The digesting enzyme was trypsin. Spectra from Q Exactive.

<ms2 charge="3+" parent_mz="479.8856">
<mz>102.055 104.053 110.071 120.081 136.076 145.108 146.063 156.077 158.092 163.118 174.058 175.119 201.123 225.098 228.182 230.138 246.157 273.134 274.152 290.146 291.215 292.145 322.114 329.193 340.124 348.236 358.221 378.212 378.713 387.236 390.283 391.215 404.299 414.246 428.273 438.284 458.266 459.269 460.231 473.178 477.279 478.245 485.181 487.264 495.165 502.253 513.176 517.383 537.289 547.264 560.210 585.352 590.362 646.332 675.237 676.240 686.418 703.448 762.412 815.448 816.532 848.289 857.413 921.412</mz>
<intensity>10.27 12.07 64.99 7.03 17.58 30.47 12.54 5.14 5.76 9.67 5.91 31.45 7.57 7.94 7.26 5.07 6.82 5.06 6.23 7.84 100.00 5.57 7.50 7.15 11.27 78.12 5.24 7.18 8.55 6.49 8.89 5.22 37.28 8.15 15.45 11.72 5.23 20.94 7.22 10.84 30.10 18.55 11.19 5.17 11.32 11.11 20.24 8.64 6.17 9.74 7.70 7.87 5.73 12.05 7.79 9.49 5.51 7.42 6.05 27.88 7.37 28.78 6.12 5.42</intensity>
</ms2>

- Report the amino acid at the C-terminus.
  Lysine [K].

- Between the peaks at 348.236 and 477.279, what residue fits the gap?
  Spacing 129.043 -> glutamate (E), residue mass 129.043.

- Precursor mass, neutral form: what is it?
  Computed: 1436.635 Da. Method: (m/z − 1.00728) × 3.

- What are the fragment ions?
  {"291.22": "y1+", "348.24": "y2+", "477.28": "y3+", "590.36": "y4+", "762.41": "y6+", "174.06": "b1+", "513.18": "b4+", "676.24": "b5+", "848.29": "b7+", "459.27": "y3-H2O+", "230.14": "y3-H2O++", "495.17": "b4-H2O+", "146.06": "a1+", "485.18": "a4+", "225.10": "int(SH)", "322.11": "int(DSH-H2O)", "340.12": "int(DSH)", "473.18": "int(HYGD)", "102.06": "Imm-E", "104.05": "Imm-M", "110.07": "Imm-H", "136.08": "Imm-Y", "145.11": "tag ion"}

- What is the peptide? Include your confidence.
  1. [Acetyl]-MDSHYGDIEGK[iTRAQ4plex] - 0.99

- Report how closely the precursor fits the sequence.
  Theoretical m/z 479.8861; mass error -1.0 ppm.

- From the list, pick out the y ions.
  y1, y2, y3, y4 and y6.

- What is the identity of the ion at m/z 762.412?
  That's y6+ at m/z 762.412, in other words the last 6 residues (GDIEGK), charge 1+.

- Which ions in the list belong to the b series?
  b1, b4, b5 and b7.